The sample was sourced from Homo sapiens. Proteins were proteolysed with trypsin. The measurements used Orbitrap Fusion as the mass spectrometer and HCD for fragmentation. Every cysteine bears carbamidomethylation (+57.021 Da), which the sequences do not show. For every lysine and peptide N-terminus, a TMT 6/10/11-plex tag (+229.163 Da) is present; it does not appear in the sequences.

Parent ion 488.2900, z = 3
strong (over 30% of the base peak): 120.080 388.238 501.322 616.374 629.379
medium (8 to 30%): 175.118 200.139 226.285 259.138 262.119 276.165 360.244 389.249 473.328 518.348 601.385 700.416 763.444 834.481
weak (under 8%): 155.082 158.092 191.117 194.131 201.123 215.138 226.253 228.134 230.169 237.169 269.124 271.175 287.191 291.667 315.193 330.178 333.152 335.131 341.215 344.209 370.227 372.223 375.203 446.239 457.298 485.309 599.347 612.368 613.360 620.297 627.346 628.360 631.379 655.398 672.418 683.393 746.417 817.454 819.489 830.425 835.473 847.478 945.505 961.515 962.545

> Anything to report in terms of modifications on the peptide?
The answer is no.

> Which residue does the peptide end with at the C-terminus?
That is arginine (R).

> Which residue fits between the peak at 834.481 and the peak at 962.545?
The spacing comes out at 128.064. That corresponds to glutamine (Q), residue mass 128.059.

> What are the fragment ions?
120.080 (imm F), 158.092 (y1-NH3), 175.118 (y1), 200.139 (int. NI-CO), 215.138 (int. TL), 228.134 (int. NI), 230.169 (cleaved tag), 259.138 (y2-NH3), 262.119 (int. FN), 276.165 (y2), 287.191 (b1), 333.152 (int. AFN), 341.215 (int. NIL), 360.244 (a2), 370.227 (b2-H2O), 372.223 (y3-NH3), 375.203 (int. FNI), 388.238 (b2), 389.249 (y3), 446.239 (int. AFNI), 473.328 (a3), 485.309 (y4-NH3), 501.322 (b3), 599.347 (y5-NH3), 601.385 (a4), 616.374 (y5), 629.379 (b4), 672.418 (a5), 683.393 (b5-NH3), 700.416 (b5), 746.417 (y6-NH3), 763.444 (y6), 817.454 (y7-NH3), 819.489 (a6), 834.481 (y7), 847.478 (b6), 945.505 (y8-NH3), 962.545 (y8)

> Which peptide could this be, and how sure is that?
{"GTLQAFNILTR": 0.99}

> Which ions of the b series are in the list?
b1, b2, b3, b4, b5 and b6.

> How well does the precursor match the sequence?
From the calculated m/z, 488.2908, an error of -1.7 ppm follows.

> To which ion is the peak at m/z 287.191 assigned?
That peak, m/z 287.191, is b1: the first residue (G), charge 1+.

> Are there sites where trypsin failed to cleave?
Zero missed sites.